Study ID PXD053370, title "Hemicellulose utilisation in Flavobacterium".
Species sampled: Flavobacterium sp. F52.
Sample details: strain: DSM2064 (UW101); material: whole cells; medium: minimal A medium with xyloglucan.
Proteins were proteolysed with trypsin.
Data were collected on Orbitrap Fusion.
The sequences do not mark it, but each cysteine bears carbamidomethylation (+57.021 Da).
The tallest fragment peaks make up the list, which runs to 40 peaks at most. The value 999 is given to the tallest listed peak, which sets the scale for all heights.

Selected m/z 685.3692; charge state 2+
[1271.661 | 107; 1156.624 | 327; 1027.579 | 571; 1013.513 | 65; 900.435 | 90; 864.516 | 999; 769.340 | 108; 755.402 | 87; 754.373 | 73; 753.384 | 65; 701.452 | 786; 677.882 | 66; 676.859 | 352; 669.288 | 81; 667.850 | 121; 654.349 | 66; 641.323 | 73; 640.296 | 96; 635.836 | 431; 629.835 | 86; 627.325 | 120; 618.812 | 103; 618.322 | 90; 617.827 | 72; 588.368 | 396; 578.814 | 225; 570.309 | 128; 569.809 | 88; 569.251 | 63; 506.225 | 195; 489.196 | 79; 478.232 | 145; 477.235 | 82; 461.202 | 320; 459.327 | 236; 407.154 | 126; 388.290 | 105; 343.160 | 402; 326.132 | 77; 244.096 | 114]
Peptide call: VNEYYIEALKK (0.99)
Mods: none | Formula: C64H100N14O19 | Bonds covered: 8 of 10 | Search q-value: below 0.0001 | From protein: Superoxide dismutase (NU08_3851, A0A444VTY1) | Location: 245-255 | Observed mass: 1368.724 Da | Residues the ladder does not order: L9-K11
Annotation:
[1271.661 | 107 (none); 1156.624 | 327 (y9); 1027.579 | 571 (y8); 1013.513 | 65 (none); 900.435 | 90 (none); 864.516 | 999 (y7); 769.340 | 108 (none); 755.402 | 87 (none); 754.373 | 73 (none); 753.384 | 65 (none); 701.452 | 786 (y6); 677.882 | 66 (none); 676.859 | 352 (precursor-17^2+); 669.288 | 81 (b5); 667.850 | 121 (none); 654.349 | 66 (none); 641.323 | 73 (none); 640.296 | 96 (none); 635.836 | 431 (y10^2+); 629.835 | 86 (none); 627.325 | 120 (y10-17^2+); 618.812 | 103 (none); 618.322 | 90 (none); 617.827 | 72 (none); 588.368 | 396 (y5); 578.814 | 225 (y9^2+); 570.309 | 128 (none); 569.809 | 88 (y9-18^2+); 569.251 | 63 (none); 506.225 | 195 (b4); 489.196 | 79 (b4-17); 478.232 | 145 (none); 477.235 | 82 (int YIEA); 461.202 | 320 (none); 459.327 | 236 (y4); 407.154 | 126 (int NEY); 388.290 | 105 (y3); 343.160 | 402 (b3); 326.132 | 77 (b3-17); 244.096 | 114 (none)]